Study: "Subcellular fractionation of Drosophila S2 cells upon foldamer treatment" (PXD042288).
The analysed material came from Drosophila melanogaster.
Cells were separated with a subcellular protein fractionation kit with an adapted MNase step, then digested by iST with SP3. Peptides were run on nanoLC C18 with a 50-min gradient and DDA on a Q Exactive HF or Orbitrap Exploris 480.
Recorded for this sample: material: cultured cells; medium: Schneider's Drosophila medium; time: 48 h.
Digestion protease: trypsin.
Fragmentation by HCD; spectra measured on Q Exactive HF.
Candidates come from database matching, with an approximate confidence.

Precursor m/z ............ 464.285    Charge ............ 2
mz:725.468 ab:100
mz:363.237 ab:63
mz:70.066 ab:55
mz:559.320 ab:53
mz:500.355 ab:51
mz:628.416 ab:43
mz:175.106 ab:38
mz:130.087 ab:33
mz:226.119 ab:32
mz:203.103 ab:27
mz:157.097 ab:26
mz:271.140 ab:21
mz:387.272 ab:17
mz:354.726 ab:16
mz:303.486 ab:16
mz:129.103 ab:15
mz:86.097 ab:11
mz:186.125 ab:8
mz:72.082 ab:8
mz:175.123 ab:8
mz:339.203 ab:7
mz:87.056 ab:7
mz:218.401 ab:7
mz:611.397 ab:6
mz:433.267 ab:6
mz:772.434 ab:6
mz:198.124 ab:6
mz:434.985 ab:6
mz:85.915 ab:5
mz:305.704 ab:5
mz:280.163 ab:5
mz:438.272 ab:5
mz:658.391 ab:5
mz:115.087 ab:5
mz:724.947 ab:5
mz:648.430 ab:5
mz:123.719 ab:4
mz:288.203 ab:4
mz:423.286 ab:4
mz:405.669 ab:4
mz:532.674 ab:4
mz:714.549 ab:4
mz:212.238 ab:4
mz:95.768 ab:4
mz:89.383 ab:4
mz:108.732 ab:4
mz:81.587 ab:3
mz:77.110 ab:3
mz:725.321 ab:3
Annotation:
mz,ion
70.066,imm P
72.082,imm V
86.097,imm L/I
175.106,a2
198.124,internal-PQ-CO
203.103,b2
226.119,internal-PQ
288.203,y2
339.203,internal-PQI
354.726,y6-NH3++
363.237,y6++
387.272,y3
438.272,internal-PQIV
500.355,y4
628.416,y5
725.468,y6
Candidates:
1) TTPQIVLR (confidence 99%)
Chemical formula: C41H74N12O12 | Explained intensity: 62% | Bond coverage: 5 of 7 | From protein: RH46018p (Ar2, Q8SXE8) | Protein's organism: Drosophila melanogaster | Observed mass: 926.555 Da | Residues whose order the peaks leave open: L7-R8